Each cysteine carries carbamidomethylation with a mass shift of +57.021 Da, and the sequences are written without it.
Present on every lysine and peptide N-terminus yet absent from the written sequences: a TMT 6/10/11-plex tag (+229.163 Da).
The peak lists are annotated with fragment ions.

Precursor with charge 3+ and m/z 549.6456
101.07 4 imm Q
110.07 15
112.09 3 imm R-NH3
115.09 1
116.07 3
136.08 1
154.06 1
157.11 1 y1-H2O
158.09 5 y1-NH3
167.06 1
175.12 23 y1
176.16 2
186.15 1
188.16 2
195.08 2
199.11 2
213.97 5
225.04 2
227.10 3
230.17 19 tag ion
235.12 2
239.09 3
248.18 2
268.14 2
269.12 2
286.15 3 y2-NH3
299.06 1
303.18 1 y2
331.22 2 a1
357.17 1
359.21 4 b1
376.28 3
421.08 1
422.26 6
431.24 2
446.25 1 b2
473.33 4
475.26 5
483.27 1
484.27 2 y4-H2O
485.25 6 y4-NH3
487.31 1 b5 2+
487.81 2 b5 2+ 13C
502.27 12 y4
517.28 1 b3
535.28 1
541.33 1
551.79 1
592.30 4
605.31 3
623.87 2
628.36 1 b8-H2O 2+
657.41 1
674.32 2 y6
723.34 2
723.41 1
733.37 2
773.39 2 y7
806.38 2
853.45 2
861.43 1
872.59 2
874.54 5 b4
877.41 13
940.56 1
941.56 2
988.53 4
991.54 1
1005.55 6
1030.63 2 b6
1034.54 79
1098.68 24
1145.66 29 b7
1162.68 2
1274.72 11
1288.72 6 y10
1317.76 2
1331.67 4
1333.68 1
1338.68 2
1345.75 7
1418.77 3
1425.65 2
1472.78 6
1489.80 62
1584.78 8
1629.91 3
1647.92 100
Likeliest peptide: ESAKVGDQAQR
Confidence in the match: 0.99
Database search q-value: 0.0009; Protein: Actin-related protein 3 (ACTR3, P61158); Protein positions: 39-49; Organism: Homo sapiens; Precursor neutral mass: 1645.915 Da; Stretches of unproven order: Q8-A9

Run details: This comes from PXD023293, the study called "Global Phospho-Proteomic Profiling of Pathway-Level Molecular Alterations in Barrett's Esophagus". Species: Homo sapiens. Recorded for this sample: material: esophageal biopsy; multiplexed: Barrett's esophagus, paired adjacent normal and non-Barrett's control biopsies. Peptides were produced with trypsin as the protease. For these measurements the instrument was Q Exactive HF-X. Fragment m/z values are singly charged equivalents where a charge could be assigned, and as recorded otherwise.